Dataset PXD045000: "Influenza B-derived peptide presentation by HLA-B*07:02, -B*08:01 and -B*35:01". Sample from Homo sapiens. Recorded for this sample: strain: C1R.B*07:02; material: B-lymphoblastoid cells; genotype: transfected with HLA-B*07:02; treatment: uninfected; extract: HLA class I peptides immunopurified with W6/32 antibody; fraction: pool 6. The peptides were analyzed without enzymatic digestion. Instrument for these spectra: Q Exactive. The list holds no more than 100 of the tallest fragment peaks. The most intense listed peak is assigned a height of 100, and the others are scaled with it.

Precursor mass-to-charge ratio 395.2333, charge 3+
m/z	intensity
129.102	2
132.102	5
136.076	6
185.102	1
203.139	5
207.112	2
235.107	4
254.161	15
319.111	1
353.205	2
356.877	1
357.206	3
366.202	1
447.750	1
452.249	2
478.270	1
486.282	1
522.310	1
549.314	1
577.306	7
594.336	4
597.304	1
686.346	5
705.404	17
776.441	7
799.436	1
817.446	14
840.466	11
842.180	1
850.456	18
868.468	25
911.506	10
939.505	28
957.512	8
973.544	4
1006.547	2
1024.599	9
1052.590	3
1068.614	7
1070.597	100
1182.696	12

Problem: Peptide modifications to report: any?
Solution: The answer is no.

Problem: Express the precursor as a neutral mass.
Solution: Multiplying (m/z − 1.00728) by 3 gives a neutral mass of 1182.678 Da.

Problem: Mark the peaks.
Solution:
y1 +L: 132.102
y2 +A: 203.139
y3 +Y: 366.202
y7: 817.446
y8 +R: 973.544
y9 +P: 1070.597
b9: 1052.590
y7-H2O: 799.436
y8-H2O²⁺: 478.270
int(YA-CO): 207.112
int(YA): 235.107
int(PR): 254.161
int(PPEK): 452.249
int(PRPPE): 577.306
int(PPEKYA): 686.346
int(PRPPEK): 705.404
imm Y: 136.076

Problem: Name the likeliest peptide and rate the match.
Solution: IPRPPEKYAL - 98%

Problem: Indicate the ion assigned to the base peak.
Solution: m/z 1070.597 is due to y9, that is, the last 9 residues (PRPPEKYAL), charge 1+.

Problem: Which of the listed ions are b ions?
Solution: b9.

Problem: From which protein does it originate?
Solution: Platelet-activating factor acetylhydrolase IB subunit beta (PAFAH1B1, P43034), residues 95 to 104.